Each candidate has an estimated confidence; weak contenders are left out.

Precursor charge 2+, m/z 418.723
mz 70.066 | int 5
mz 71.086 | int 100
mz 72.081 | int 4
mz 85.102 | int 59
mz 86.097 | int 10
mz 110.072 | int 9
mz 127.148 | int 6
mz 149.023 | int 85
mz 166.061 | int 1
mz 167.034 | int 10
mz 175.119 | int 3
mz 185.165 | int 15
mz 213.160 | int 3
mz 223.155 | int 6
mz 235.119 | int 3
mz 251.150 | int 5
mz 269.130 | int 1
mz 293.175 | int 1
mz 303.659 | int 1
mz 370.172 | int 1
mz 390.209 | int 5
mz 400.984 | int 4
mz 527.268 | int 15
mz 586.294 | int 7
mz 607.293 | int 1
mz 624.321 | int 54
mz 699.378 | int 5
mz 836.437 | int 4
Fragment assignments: 70.066 [imm(P)], 86.097 [imm(L/I)], 110.072 [imm(H)], 175.119 [y1], 223.155 [a2], 251.150 [b2], 370.172 [y3-NH3], 586.294 [y5], 699.378 [y6], 836.437 [parent]
Top candidate: HLAQPDR, 0.90
Chemical formula: C35H57N13O11; Monoisotopic mass: 835.4300 Da; Bonds covered: 3 of 6; Protein's organism: Nitrososphaera viennensis; Precursor neutral mass: 835.431 Da; Residues the ladder does not order: A3-D6

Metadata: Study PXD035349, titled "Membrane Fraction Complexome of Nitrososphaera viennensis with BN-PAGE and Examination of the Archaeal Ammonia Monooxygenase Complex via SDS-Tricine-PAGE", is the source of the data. The biological material was derived from Nitrososphaera viennensis EN76. The proteins had been digested by trypsin. The mass spectrometer used for acquisition was Q Exactive HF. These are deconvoluted peaks, so an ion of higher charge, the precursor included, can appear at its 1+ m/z.